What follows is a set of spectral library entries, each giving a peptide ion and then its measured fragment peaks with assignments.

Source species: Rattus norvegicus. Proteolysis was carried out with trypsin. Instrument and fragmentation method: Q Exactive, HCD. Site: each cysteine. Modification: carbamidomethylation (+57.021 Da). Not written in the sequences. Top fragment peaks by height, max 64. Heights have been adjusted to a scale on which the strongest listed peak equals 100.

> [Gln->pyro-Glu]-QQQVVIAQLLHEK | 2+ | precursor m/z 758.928
147.11; 14 y1
157.13; 4
159.09; 5
169.13; 28
175.12; 10
185.17; 20 internal VI-CO
195.09; 5
197.13; 14
199.18; 5
200.14; 8 internal QV-CO
201.12; 4
212.10; 5 a2
213.16; 10 internal VI
215.14; 4
216.10; 4
222.09; 4 b2-H2O
225.10; 4
228.13; 6 internal QV
240.10; 21 b2
242.15; 4 internal QL
244.09; 15
244.17; 6
249.10; 9 internal HE-H2O
257.13; 4 internal QQ
258.15; 5 y2-H2O
260.09; 7
267.11; 6 internal HE
283.18; 4
292.13; 4
300.80; 7
312.16; 7
329.18; 4
340.16; 4 a3
343.23; 21
346.14; 4
351.13; 8 b3-NH3
368.16; 100 b3
402.16; 7
413.21; 25 y3
422.20; 7
439.23; 24 a4
440.21; 11
442.28; 9
449.21; 6 b4-H2O
467.23; 55 b4
526.30; 11 y4
539.33; 18
553.30; 8
562.26; 6
566.29; 22 b5
639.38; 7 y5
666.39; 7
679.38; 5 b6
702.39; 11
750.41; 7 b7
767.45; 11 y6
824.36; 5
838.48; 45 y7
904.50; 4
951.56; 52 y8
1038.49; 4
1050.63; 47 y9
1149.70; 11 y10
1196.59; 5
Est. probability: 0.99